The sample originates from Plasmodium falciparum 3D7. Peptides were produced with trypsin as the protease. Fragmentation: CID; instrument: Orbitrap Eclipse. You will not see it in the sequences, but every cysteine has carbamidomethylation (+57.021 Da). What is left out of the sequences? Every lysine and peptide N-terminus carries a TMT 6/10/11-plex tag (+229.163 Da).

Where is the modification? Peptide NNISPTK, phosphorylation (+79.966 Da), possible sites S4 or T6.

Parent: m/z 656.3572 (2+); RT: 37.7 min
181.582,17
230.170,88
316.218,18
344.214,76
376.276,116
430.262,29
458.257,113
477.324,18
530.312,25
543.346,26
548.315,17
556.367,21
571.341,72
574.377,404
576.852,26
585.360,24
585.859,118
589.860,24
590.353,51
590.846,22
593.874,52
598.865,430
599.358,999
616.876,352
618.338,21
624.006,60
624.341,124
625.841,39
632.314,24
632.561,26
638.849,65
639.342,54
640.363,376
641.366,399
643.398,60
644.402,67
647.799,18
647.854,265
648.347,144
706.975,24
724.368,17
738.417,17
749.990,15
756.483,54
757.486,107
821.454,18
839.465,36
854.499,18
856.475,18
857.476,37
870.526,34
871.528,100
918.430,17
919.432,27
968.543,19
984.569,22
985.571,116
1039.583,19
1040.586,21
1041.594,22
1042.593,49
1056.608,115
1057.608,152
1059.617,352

S4 accounts for y2 at 477.324 and y3 at 574.377, which T6 cannot do. S4 carries the modification: NNIS[Phospho]PTK.

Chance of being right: 99%
Interpreted peaks:
whole tag: 230.170
a1: 316.218
b1: 344.214
y1: 376.276
a2: 430.262
b2: 458.257
y2: 477.324
a3: 543.346
y3-H2O: 556.367
b3: 571.341
y3: 574.377
b4-H3PO4: 640.363
y4-H3PO4: 643.398
y5-H3PO4: 756.483
y6-H3PO4: 870.526
b6-H2O: 918.430